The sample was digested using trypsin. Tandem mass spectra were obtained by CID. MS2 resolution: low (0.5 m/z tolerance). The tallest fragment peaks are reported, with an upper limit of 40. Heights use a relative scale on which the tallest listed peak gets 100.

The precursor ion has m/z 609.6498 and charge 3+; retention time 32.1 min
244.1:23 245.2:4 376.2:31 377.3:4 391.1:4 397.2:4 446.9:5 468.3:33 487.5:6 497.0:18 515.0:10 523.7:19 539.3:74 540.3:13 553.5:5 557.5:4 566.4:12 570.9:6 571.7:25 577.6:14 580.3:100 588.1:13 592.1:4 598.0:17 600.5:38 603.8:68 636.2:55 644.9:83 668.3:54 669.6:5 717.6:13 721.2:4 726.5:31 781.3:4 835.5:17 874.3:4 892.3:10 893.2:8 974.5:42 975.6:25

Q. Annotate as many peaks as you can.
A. 580.3 b9++; 644.9 b10++; 539.3 y2; 603.8 prec-H2O+++; 668.3 y3; 468.3 y6++; 376.2 y1; 726.5 b11++; 571.7 b9-H2O++ or b9-NH3++; 523.7 b8++; 497.0 y7++; 717.6 b11-H2O++; 540.3 y2 iso1; 515.0 b8-H2O++; 892.3 b6; 446.9 b6++; 781.3 y4; 874.3 b6-H2O; 721.2 b4; 377.3 y1 iso1; 391.1 y4++

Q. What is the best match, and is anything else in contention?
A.
1. (+229.16)-SM(+15.99)EQNGPGLEYK(+229.16) | very high

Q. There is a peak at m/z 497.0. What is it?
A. m/z 497.0 is labelled y7++, which refers to the last 7 residues (GPGLEYK), charge 2+.